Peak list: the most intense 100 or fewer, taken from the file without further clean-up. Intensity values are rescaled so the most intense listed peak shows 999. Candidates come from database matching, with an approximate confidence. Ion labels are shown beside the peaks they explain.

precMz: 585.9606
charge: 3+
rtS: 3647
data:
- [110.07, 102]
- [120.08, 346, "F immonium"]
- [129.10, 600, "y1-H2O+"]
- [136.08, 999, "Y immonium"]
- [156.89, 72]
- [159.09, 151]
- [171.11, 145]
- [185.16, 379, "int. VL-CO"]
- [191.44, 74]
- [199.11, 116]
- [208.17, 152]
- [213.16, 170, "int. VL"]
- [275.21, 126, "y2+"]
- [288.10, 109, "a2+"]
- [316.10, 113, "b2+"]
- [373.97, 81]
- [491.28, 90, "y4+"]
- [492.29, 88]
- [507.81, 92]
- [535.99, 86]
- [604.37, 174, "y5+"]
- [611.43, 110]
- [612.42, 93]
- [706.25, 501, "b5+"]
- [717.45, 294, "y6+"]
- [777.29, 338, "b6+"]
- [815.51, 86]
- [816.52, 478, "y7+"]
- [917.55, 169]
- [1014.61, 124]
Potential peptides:
#1 [Delta:H(2)C(2)]-C[Carbamidomethyl]EFQDAYVLLSEKK | 90%
PTMs: an acetaldehyde adduct on the N-terminus and carbamidomethylation on C1; Calculated monoisotopic mass: 1754.8549 Da; Matched intensity: 73%

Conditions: Taxonomy: Homo sapiens. Digestion: trypsin. The experiment used Q Exactive HF as its mass spectrometer.